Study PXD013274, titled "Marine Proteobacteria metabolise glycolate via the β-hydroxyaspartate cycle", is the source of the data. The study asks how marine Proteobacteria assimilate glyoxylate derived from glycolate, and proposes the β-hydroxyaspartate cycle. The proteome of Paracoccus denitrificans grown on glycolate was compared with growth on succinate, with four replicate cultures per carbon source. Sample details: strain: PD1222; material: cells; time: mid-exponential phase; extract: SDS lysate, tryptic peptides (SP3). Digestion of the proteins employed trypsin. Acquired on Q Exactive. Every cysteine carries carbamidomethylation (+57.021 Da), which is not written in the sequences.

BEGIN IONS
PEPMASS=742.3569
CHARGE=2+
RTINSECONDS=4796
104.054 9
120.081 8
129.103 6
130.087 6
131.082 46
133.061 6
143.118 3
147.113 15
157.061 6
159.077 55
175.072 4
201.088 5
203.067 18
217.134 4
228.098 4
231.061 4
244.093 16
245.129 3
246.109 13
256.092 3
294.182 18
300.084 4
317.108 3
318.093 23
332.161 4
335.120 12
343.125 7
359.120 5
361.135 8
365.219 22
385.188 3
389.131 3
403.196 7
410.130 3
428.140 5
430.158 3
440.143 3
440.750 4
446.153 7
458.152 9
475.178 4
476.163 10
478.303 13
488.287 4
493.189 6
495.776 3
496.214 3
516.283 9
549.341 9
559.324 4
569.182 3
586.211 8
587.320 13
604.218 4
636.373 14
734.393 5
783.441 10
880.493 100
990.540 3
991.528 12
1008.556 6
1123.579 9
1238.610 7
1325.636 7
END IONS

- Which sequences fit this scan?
  SASDDQPFSALAFK - 0.99

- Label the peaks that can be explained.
  120.081 imm(F) | 129.103 y1-H2O | 130.087 y1-NH3 | 131.082 a2 | 147.113 y1 | 159.077 b2 | 175.072 int(SD-CO) | 203.067 int(SD) | 217.134 int(PF-CO) | 228.098 b3-H2O | 231.061 int(DD) | 244.093 int(DQ) | 245.129 int(PF) | 246.109 b3 | 294.182 y2 | 300.084 int(SDD-H2O) | 318.093 int(SDD) | 332.161 int(PFS) | 343.125 b4-H2O | 359.120 int(DDQ) | 361.135 b4 | 365.219 y3 | 389.131 int(ASDD) | 403.196 int(PFSA) | 440.750 y8++ | 446.153 int(SDDQ) | 458.152 b5-H2O | 476.163 b5 | 478.303 y4 | 495.776 y9-H2O++ | 516.283 int(PFSAL) | 549.341 y5 | 586.211 b6-H2O | 587.320 int(PFSALA) | 604.218 b6 | 636.373 y6 | 783.441 y7 | 880.493 y8 | 990.540 y9-H2O | 991.528 y9-NH3 | 1008.556 y9 | 1123.579 y10 | 1238.610 y11 | 1325.636 y12